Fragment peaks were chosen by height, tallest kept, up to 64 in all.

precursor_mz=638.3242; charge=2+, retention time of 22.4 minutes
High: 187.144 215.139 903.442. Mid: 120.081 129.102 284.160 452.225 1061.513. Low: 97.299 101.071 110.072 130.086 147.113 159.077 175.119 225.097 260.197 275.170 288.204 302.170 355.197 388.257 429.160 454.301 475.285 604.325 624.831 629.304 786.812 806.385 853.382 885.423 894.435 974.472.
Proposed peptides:
1) TLSAPSDESLAGK | 0.99
Explained intensity: 83% | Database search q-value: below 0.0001
Peaks accounted for:
* 147.11 = y1
* 275.17 = y3
* 388.26 = y4
* 475.29 = y5
* 604.33 = y6
* 806.39 = y8
* 903.44 = y9
* 452.23 = y9^2
* 974.47 = y10
* 1061.51 = y11
* 215.14 = b2
* 302.17 = b3
* 129.10 = y1-H2O
* 130.09 = y1-NH3
* 885.42 = y9-H2O
* 284.16 = b3-H2O
* 355.20 = b4-H2O
* 187.14 = a2
* 159.08 = int SA
* 429.16 = int PSDE

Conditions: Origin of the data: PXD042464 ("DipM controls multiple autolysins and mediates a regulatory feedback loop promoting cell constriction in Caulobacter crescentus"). The sample derives from Caulobacter vibrioides. Proteins were cut into peptides with trypsin. Acquired on Q Exactive Plus with HCD.